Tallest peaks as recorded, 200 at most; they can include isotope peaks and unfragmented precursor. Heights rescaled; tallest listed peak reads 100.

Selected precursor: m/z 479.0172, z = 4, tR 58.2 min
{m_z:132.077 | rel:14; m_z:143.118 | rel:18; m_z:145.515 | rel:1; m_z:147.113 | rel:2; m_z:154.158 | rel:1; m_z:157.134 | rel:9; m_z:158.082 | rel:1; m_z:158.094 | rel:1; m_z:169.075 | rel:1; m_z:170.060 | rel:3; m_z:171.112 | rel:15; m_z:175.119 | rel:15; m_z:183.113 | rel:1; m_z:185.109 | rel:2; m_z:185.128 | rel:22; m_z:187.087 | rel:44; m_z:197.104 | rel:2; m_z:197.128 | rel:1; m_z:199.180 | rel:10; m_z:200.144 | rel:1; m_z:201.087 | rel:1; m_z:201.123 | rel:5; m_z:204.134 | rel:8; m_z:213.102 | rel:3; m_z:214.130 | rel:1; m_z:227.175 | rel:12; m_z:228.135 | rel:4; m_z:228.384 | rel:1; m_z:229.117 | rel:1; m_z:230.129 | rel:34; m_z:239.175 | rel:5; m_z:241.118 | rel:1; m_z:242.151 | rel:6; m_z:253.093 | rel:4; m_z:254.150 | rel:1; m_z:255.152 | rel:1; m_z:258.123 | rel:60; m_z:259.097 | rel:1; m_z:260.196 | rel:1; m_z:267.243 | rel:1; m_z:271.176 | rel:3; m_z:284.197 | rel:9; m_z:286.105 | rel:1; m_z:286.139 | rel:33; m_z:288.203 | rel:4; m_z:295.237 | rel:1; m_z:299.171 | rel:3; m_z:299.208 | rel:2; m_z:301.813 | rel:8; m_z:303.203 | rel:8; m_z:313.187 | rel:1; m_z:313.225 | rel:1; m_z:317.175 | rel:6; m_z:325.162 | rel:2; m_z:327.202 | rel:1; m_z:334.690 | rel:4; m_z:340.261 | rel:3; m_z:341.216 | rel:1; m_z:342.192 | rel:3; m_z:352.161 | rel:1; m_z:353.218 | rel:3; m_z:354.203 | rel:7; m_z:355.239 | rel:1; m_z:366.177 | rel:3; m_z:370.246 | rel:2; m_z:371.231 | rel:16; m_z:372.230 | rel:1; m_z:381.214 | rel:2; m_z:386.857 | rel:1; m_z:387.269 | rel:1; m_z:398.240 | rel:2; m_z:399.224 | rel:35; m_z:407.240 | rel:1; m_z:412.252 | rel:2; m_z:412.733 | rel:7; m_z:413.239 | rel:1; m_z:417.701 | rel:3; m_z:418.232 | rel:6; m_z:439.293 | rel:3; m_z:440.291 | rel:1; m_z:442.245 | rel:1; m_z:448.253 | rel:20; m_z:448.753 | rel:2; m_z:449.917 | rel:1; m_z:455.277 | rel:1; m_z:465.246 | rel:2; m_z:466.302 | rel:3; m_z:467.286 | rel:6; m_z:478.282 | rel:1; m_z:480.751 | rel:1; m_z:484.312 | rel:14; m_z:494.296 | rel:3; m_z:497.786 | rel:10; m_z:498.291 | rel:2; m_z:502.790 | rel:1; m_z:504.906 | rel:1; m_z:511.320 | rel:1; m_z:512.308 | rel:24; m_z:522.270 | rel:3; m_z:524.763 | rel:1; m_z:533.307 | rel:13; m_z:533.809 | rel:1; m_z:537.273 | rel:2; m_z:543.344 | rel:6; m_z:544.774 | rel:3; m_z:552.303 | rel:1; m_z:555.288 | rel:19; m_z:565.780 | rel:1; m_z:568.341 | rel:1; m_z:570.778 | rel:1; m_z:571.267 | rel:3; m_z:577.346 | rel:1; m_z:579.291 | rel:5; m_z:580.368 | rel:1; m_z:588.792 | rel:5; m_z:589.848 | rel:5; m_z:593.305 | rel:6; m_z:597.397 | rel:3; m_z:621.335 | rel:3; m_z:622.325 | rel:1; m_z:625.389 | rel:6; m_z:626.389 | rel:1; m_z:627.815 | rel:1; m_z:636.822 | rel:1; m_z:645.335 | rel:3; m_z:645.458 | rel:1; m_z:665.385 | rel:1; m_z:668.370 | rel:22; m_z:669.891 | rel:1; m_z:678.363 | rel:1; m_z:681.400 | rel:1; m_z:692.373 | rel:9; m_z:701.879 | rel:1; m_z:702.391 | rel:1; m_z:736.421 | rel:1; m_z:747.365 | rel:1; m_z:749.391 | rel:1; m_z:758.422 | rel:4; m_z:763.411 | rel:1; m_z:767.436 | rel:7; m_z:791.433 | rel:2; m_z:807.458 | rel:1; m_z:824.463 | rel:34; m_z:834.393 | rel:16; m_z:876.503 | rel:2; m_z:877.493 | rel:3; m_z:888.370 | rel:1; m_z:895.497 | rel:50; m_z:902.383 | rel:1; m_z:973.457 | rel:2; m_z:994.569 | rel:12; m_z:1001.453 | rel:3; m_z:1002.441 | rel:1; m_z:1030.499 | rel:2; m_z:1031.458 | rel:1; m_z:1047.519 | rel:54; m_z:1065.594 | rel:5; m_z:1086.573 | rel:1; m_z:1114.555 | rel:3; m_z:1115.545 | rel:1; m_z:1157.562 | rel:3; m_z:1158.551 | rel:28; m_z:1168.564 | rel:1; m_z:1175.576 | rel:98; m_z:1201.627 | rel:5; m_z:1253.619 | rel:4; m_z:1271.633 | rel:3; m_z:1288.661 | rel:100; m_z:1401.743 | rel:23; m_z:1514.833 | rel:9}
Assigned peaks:
175.12  y1
288.20  y2
387.27  y3
834.39  y6
417.70  y6^2+
1047.52  y8
1175.58  y9
1288.66  y10
1401.74  y11
1514.83  y12
171.11  b2
286.14  b3
399.22  b4
512.31  b5
625.39  b6
158.09  y1-NH3
271.18  y2-NH3
370.25  y3-NH3
1030.50  y8-NH3
1158.55  y9-NH3
1271.63  y10-NH3
381.21  b4-H2O
494.30  b5-H2O
143.12  a2
371.23  a4
484.31  a5
597.40  a6
199.18  int IL-CO
201.12  int DI-CO
214.13  int GR
227.18  int IL
228.14  int QV
229.12  int DI
242.15  int LQ
299.17  int LQG
340.26  int ILI
341.22  int QVI
412.25  int ILQG
372.23  a4 isotope
626.39  b6 isotope
Peptide: LGDILILQGRPC(cys)QVIR
Confidence in the match: strong
Modified residues: cysteinylation on C12
Formula: C82H145N25O23S2
Calculated monoisotopic mass: 1912.0387 Da
Bonds covered: 11 of 15
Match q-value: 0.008
Species: Sordaria macrospora
Residues the ladder does not order: L1-G2, G9-R10, P11-Q13

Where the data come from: Taxon: Sordaria macrospora. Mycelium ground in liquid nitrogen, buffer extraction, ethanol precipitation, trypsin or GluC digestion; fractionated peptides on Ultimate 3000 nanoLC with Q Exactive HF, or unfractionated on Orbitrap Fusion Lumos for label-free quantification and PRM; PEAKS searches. The digesting enzyme was trypsin.